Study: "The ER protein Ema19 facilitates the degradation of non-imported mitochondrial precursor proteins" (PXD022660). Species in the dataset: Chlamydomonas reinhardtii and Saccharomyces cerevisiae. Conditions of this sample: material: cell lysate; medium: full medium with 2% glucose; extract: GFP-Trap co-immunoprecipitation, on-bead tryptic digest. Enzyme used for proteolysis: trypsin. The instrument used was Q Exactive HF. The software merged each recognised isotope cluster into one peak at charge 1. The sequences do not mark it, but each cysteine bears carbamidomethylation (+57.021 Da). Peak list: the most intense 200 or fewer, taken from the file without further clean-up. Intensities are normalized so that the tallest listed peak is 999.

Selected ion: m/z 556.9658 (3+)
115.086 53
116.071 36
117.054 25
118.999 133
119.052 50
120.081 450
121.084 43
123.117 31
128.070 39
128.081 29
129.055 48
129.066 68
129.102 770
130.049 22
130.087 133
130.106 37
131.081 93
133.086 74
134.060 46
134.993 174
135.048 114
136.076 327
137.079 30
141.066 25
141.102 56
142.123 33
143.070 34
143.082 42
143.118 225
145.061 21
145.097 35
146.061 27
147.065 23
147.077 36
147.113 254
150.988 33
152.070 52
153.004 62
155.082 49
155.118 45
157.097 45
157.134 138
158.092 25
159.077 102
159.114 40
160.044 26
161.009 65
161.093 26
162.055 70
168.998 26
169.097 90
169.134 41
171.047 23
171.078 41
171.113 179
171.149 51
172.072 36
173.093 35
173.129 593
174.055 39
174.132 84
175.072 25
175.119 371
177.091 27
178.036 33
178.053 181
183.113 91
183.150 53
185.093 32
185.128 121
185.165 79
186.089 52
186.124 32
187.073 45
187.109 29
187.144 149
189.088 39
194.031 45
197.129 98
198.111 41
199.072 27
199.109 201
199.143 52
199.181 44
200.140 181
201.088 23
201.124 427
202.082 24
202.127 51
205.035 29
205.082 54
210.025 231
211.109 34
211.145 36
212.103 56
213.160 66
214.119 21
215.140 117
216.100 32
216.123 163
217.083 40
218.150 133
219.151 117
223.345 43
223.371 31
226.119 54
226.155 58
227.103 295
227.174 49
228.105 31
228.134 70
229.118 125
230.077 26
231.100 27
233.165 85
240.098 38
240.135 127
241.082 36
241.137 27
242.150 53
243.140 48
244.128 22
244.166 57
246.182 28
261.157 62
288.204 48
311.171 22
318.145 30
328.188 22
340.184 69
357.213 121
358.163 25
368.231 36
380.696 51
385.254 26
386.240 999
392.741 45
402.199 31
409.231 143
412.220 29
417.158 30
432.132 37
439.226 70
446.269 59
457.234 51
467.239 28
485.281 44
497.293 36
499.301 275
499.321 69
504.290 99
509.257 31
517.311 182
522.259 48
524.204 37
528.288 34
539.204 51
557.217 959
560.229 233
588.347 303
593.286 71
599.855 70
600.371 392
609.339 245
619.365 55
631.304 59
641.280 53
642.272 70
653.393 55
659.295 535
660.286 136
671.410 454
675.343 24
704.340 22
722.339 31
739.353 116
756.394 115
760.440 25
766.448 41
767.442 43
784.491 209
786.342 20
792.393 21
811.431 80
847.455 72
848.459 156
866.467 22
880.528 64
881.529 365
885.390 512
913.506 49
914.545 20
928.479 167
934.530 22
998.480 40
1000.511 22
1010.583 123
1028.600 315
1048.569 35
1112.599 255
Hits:
1. KNDSDVPELATIPAAK - confident, 99%
Molecular formula: C72H121N19O26
Error: +1.5 ppm
Intensity explained: 31%
Cleavages seen: 11 of 15
Protein: Homocitrate synthase, cytosolic isozyme (LYS20, P48570)
Position in protein: 407-422
Order not fixed by the main ion series: K1-N2, D3-D5, P7-E8
What each peak is: 129.102: y1-H2O, 130.087: y1-NH3, 130.106: y1-H2O isotope, 145.097: y3²⁺, 147.113: y1, 171.078: b3-NH3²⁺, 200.140: y2-H2O, 201.124: y2-NH3, 202.127: y2-NH3 isotope, 218.150: y2, 226.119: b2-NH3, 240.135: internal PAA, 241.137: internal PAA isotope, 243.140: b2, 340.184: internal PEL, 368.231: y4-H2O, 386.240: y4, 417.158: internal DSDV, 432.132: internal NDSD, 499.321: y5, 560.229: b5, 600.371: y6, 631.304: a6, 641.280: b6-H2O, 642.272: b6-NH3, 653.393: y7-H2O, 659.295: b6, 671.410: y7, 784.491: y8, 885.390: b8, 998.480: b9, 1010.583: y10